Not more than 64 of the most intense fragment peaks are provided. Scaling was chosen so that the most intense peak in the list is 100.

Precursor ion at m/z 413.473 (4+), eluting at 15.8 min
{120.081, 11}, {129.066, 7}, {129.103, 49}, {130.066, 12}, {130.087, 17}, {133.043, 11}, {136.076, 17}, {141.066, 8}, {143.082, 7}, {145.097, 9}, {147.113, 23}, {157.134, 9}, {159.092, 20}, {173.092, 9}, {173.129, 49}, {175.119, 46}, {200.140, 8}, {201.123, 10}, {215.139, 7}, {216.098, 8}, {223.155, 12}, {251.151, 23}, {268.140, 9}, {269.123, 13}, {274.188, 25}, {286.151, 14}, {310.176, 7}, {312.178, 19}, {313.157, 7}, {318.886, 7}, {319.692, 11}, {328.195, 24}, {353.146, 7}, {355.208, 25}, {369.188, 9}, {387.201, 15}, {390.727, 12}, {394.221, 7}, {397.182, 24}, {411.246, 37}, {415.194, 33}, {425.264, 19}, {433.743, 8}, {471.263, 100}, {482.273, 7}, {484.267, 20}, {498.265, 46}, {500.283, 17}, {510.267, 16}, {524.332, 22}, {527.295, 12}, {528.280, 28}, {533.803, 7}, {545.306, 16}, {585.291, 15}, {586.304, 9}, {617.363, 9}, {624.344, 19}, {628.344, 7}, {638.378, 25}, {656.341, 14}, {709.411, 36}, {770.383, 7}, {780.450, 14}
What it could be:
1. ERELQNTAANLHVR (almost certain, 99%)
Modifications: none
Explained intensity: 51%
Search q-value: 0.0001
Protein match: Secretory carrier-associated membrane protein 2 (Scamp2, Q9ERN0)
Protein's organism: Mus musculus
Observed mass: 1649.863 Da
Order not shown by the fragments: E1-R2
Explained peaks: [(143.082, "int AA"), (145.097, "int TA-CO"), (173.092, "int TA"), (175.119, "y1"), (216.098, "int NT"), (223.155, "int LH-CO"), (251.151, "int LH"), (268.140, "b2-H2O"), (269.123, "b2-NH3"), (274.188, "y2"), (286.151, "b2"), (319.692, "y5++"), (355.208, "y6++"), (387.201, "a3"), (390.727, "y7++"), (394.221, "y3-NH3"), (397.182, "b3-H2O"), (411.246, "y3"), (415.194, "b3"), (498.265, "y9++"), (500.283, "a4"), (510.267, "b4-H2O"), (524.332, "y4"), (527.295, "int RELQ"), (528.280, "b4"), (628.344, "a5"), (638.378, "y5"), (656.341, "b5"), (709.411, "y6"), (770.383, "b6"), (780.450, "y7")]

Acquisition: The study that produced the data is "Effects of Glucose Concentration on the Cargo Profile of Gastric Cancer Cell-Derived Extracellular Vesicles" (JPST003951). This sample is of Mus musculus origin. Sample details: strain: GAN-KP gastric cancer cells; material: extracellular vesicles from conditioned medium. Enzymatic digestion was performed using trypsin. Acquired on Q Exactive.